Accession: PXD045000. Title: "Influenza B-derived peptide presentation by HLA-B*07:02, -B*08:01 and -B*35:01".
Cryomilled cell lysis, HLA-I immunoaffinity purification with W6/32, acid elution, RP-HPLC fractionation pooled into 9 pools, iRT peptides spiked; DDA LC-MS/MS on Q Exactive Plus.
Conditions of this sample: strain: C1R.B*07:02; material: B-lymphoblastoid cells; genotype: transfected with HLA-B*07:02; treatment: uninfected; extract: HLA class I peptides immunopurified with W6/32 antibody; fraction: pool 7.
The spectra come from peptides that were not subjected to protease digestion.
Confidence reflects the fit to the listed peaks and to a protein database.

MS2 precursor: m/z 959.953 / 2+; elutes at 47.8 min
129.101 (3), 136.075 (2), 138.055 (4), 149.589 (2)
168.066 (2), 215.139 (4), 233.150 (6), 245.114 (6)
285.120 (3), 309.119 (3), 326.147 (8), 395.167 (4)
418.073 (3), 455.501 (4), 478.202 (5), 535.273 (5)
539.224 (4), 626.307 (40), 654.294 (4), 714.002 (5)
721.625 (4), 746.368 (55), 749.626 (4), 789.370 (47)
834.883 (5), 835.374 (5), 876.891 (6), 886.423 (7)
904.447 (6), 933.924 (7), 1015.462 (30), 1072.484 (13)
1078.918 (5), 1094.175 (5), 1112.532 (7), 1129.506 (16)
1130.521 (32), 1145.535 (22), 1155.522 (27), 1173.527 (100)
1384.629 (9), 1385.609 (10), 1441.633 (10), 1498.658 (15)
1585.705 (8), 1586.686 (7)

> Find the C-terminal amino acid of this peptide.
Leucine or isoleucine, L/I.

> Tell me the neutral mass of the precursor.
Taking the proton mass 1.00728 off the m/z and then multiplying by 2 gives 1917.891 Da.

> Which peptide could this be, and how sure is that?
APRWDYPEGTPNGGSTTL (almost certain, 99%)

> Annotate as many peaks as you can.
136.075 → Y immonium
215.139 → y2-H2O
233.150 → y2
326.147 → PNGG internal
535.273 → y6
626.307 → b5
746.368 → y8
789.370 → b6
834.883 → b16-H2O^2+
835.374 → b16-NH3^2+
886.423 → b7
904.447 → y10
1015.462 → b8
1072.484 → b9
1112.532 → y12-H2O
1130.521 → y12
1145.535 → a10
1155.522 → b10-H2O
1173.527 → b10
1384.629 → b12
1498.658 → b14
1585.705 → b15

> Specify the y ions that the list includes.
y2, y6, y8, y10 and y12.

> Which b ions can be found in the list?
b5, b6, b7, b8, b9, b10, b12, b14 and b15.

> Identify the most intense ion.
The peak at m/z 1173.527 is b10: the first 10 residues (APRWDYPEGT), charge 1+.